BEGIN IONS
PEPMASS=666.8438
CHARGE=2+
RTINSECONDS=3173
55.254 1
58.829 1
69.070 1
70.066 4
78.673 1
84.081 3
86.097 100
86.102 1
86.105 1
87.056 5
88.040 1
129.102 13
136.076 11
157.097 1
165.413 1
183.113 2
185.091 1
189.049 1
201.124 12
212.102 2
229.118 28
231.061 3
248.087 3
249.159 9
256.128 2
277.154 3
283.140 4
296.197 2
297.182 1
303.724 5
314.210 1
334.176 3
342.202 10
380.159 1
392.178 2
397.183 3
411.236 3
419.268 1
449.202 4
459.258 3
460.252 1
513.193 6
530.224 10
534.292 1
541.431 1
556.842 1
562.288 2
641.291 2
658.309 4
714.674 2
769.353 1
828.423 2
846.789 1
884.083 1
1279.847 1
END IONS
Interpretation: IDLYGIKPNAND (confidence 99%)
Calculated mass: 1331.6721 Da | Precursor error: +0.7 ppm | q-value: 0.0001 | Precursor neutral mass: 1331.673 Da | Stretches of unproven order: I1-D2, P8-A10, N11-D12
Ion assignments:
- 70.07: P immonium
- 84.08: K-NH3 immonium
- 86.10: L/I immonium
- 87.06: N immonium
- 88.04: D immonium
- 136.08: Y immonium
- 201.12: a2
- 212.10: internal PN
- 229.12: b2
- 231.06: y2-NH3
- 248.09: y2
- 249.16: internal LY-CO
- 277.15: internal LY
- 283.14: internal PNA
- 314.21: a3
- 334.18: internal LYG
- 342.20: b3
- 392.18: internal DLY
- 397.18: internal PNAN
- 411.24: internal KPNA
- 449.20: internal DLYG
- 513.19: y5-NH3
- 530.22: y5
- 534.29: b10-H2O++
- 562.29: b5
- 641.29: y6-NH3
- 658.31: y6
- 828.42: y8

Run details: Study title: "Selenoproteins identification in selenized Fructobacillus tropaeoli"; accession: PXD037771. Material from Fructobacillus tropaeoli was analysed. Protease: trypsin. Which instrument and fragmentation? Q Exactive HF and HCD.